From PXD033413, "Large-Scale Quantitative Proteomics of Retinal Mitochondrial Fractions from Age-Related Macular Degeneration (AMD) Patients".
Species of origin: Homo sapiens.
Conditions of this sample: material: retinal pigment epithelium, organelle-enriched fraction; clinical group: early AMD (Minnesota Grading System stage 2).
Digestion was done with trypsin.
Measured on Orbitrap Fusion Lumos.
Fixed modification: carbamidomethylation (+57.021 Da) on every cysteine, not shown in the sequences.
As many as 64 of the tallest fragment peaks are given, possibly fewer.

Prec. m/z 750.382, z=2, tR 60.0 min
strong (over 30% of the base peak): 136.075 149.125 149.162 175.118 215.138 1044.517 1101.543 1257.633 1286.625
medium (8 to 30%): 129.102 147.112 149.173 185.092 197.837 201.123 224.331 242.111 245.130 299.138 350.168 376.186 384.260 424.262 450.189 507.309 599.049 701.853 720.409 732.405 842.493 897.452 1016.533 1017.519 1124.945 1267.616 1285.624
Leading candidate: RGPLSQNGSFGPSPV [fairly high, 90%]
Modified residues: none; Molecular formula: C65H102N20O21; Monoisotopic mass: 1498.7528 Da; Bond coverage: 6 of 14; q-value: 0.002; Source protein: Transport and Golgi organization protein 1 homolog (MIA3, Q5JRA6); Residues: 1658-1672; Measured neutral mass: 1498.749 Da; Termini: one end was not made by the enzyme
What each peak is: 215.138: y2 | 242.111: internal GPS | 424.262: b4 | 897.452: b9 | 1044.517: b10 | 1101.543: b11 | 1257.633: a13 | 1267.616: b13-H2O | 1285.624: b13 | 1286.625: y13